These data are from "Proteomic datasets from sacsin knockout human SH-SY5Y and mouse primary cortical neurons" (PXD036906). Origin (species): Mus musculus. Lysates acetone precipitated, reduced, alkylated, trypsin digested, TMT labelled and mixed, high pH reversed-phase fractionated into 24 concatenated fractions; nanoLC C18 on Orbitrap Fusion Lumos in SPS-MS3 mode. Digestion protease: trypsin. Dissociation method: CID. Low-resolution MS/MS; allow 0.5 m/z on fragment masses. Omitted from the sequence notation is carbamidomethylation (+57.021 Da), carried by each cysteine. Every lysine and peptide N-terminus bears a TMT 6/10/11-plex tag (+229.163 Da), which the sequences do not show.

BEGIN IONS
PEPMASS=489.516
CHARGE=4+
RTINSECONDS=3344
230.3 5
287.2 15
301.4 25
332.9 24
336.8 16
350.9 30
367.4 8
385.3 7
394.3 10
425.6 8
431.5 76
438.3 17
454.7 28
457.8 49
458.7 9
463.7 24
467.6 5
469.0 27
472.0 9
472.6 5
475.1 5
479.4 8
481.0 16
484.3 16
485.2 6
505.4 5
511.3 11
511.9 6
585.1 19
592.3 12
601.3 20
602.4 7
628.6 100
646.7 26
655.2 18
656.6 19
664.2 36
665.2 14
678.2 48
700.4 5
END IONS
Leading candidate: HAYVSFKPCMTR (confidence 99%)
Modified residues: only the fixed ones
Chemical formula: C82[13C]8H141N21[15N]2O21S2
Calculated monoisotopic mass: 1954.0323 Da
Share of listed intensity explained: 58%
Organism: Mus musculus
Observed mass: 1954.035 Da
Order not fixed by the main ion series: P8-R12
Peaks accounted for:
664.2 y5
511.3 y6^2
585.1 y7^2
628.6 y8^2
678.2 y9^2
367.4 b1
438.3 b2
601.3 b3
301.4 b3^2
700.4 b4
350.9 b4^2
394.3 b5^2
467.6 b6^2
646.7 b7^2
431.5 b7^3
602.4 b3 13C
665.2 y5 13C